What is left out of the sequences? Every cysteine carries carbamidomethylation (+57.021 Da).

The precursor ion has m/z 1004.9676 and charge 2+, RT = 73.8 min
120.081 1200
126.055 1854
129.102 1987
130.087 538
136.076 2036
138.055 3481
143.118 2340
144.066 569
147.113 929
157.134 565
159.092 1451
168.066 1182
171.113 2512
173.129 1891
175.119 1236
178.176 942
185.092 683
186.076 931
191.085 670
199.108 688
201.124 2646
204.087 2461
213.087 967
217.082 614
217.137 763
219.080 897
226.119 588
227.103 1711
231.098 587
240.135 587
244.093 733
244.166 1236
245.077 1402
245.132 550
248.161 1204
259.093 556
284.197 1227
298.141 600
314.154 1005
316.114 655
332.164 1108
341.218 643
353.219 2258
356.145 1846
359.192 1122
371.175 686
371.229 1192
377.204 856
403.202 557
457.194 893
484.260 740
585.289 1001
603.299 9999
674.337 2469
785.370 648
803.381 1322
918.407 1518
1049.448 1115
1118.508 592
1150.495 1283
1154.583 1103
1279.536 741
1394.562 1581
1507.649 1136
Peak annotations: [(147.11, "y1 +K"), (248.16, "y2 +T"), (377.20, "y3 +E"), (603.30, "y5 +PE"), (674.34, "y6 +A"), (803.38, "y7 +E"), (918.41, "y8 +N[Deamidated]"), (1049.45, "y9 +M"), (1150.50, "y10 +T"), (1279.54, "y11 +E"), (1394.56, "y12 +N[Deamidated]"), (1507.65, "y13 +L"), (171.11, "b2 +AV"), (284.20, "b3 +I"), (371.23, "b4 +S"), (129.10, "y1-H2O"), (130.09, "y1-NH3"), (359.19, "y3-H2O"), (585.29, "y5-H2O"), (785.37, "y7-H2O"), (353.22, "b4-H2O"), (484.26, "b5-H2O"), (143.12, "a2"), (173.13, "IS-CO internal"), (191.09, "SM-CO internal"), (199.11, "PE-CO internal"), (201.12, "IS internal"), (213.09, "ET-H2O internal"), (217.08, "N[Deamidated]E-CO internal"), (217.14, "ML-CO internal"), (219.08, "SM internal"), (227.10, "PE internal"), (231.10, "ET internal"), (245.08, "N[Deamidated]E internal"), (245.13, "ML internal"), (259.09, "EE internal"), (298.14, "EAP internal"), (314.15, "ISM-H2O internal"), (316.11, "N[Deamidated]EA internal"), (332.16, "ISM internal"), (356.15, "PEE internal"), (457.19, "PEET internal")]
Match: AVISMLN[Deamidated]ETMN[Deamidated]EAPEETK
Match confidence: very strong, 99%
Could also be: -
Modifications: deamidation on N7 and deamidation on N11
Formula: C83H137N19O34S2
Calculated mass: 2007.9017 Da
Error: +9.4 ppm
Share of listed intensity explained: 70%
Protein match: Excitatory amino acid transporter 2 (Slc1a2, P43006)
Location: 209-226
Order not shown by the fragments: A1-V2, P14-E15

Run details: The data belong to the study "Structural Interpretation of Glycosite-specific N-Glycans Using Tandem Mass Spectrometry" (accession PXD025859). Proteins reduced (DTT), alkylated (iodoacetamide), trypsin digested twice, desalted on C18/HLB; intact glycopeptides enriched by Oasis MAX and/or ZIC-HILIC in different orders; some treated with exoglycosidases; LC-MS/MS on Orbitrap Fusion Lumos with stepped collision energy. Sample details: organism: Mus musculus; material: brain; treatment: sialidase. For digestion, trypsin was used. Recorded with HCD fragmentation (instrument: Orbitrap Fusion Lumos).